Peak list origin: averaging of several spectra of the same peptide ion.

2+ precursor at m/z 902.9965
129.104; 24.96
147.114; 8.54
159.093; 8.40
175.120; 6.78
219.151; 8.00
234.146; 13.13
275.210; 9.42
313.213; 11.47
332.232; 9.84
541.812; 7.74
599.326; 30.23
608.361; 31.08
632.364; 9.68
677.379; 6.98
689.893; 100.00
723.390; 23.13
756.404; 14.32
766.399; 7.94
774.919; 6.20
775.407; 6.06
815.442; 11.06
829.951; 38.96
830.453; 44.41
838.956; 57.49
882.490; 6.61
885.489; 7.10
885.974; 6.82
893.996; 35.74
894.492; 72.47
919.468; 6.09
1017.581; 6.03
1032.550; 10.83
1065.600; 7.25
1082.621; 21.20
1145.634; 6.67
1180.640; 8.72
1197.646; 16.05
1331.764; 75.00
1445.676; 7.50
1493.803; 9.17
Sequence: RRPPITVFDDFWKK
Match probability: 90%
Elemental formula: C86H129N23O20 | Theoretical neutral mass: 1803.9784 Da | Share of listed intensity explained: 49% | Cleavages seen: 5 of 13 | Protein: NH(3)-dependent NAD(+) synthetase (nadE, P18843) | Protein positions: 262-275 | Residues whose order the peaks leave open: P3-D9, F11-W12
Peak labels: 129.104: y1-H2O | 147.114: y1 | 159.093: W immonium | 275.210: y2 | 313.213: b2 | 541.812: b9 2+ | 599.326: b10 2+ | 608.361: y4 | 723.390: y5 | 829.951: b13 2+ | 830.453: b13 2+ isotope | 893.996: parent-H2O 2+ | 894.492: parent-NH3 2+ | 1065.600: b9-NH3 | 1082.621: b9 | 1197.646: b10

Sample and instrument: Sample: Escherichia coli. Peptides were fragmented with HCD.